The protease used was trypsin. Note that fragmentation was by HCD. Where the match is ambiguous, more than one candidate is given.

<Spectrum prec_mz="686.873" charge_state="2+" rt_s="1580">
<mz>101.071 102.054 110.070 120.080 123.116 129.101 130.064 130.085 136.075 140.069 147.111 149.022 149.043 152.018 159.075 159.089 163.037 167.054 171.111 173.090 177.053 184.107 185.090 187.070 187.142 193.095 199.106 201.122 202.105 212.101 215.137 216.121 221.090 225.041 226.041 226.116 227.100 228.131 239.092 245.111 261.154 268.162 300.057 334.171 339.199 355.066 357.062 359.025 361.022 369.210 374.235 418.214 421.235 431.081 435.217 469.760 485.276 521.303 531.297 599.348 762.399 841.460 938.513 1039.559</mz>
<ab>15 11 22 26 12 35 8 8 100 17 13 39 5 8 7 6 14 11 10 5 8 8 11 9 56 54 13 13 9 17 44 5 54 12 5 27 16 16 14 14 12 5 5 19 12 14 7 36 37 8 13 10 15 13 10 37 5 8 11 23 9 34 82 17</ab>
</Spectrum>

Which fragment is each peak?
418.21 y3 +WGR
531.30 y4 +I
841.46 y7 +PNV
421.24 y7++
938.51 y8 +P
469.76 y8++
1039.56 y9 +T
221.09 b2 +GY
334.17 b3 +L
435.22 b4 +T
193.10 a2
521.30 internal PPNVI
136.08 imm Y
159.09 imm W

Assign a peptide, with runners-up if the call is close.
GYLTPPNVIWGR
P(correct): 99%
Competing matches: none

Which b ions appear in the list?
b2, b3 and b4.

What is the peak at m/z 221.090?
The annotation at m/z 221.090 is b2, which stands for the first 2 residues (GY), charge 1+.

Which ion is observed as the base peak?
That's imm Y at m/z 136.075, in other words the immonium ion of tyrosine.

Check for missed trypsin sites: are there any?
Missed cleavages: none.